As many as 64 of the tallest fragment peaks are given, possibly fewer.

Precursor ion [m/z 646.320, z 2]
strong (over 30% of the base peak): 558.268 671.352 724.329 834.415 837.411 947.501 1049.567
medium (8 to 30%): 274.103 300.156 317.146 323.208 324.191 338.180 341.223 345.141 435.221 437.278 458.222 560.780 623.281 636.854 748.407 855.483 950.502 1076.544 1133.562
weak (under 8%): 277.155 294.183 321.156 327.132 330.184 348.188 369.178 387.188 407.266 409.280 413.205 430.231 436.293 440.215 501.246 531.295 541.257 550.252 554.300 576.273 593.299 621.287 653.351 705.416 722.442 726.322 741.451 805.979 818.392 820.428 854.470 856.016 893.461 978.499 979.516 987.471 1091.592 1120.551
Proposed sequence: ASGELYLGYYR
P(correct): 99%
Mods: none | Molecular formula: C60H86N14O18 | Share of listed intensity explained: 52% | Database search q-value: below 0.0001 | Protein: UDP-glucose 4-epimerase (galE, Q1D6M2) | Position in protein: 146-156 | Species: Myxococcus xanthus | Precursor neutral mass: 1290.625 Da
Matched peaks: [(834.415, "y6+"), (558.268, "y4+"), (671.352, "y5+"), (947.501, "y7+"), (1133.562, "y9+"), (345.141, "b4+"), (300.156, "internal GEL"), (274.103, "internal SGE"), (338.180, "y2+"), (317.146, "a4+"), (1076.544, "y8+"), (458.222, "b5+"), (501.246, "y3+"), (387.188, "internal SGEL"), (440.215, "b5-H2O+"), (327.132, "b4-H2O+"), (621.287, "b6+"), (430.231, "a5+"), (277.155, "internal LY"), (321.156, "y2-NH3+")]
Probable co-eluting peptide: QIVIITGMSGSGK, 2+, precursor 645.86. Ions: y4+ 348.188, y5+ 435.221, y7+ 623.281, y8+ 724.329, y9+ 837.411, y10+ 950.502, y11+ 1049.567

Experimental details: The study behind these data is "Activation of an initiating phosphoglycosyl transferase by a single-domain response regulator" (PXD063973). The sample was taken from Myxococcus xanthus DK 1622. The sample: strain: DK1622 background; material: cells. Protease for the digest: trypsin. MS2 spectra: HCD, acquired on Orbitrap Exploris 480.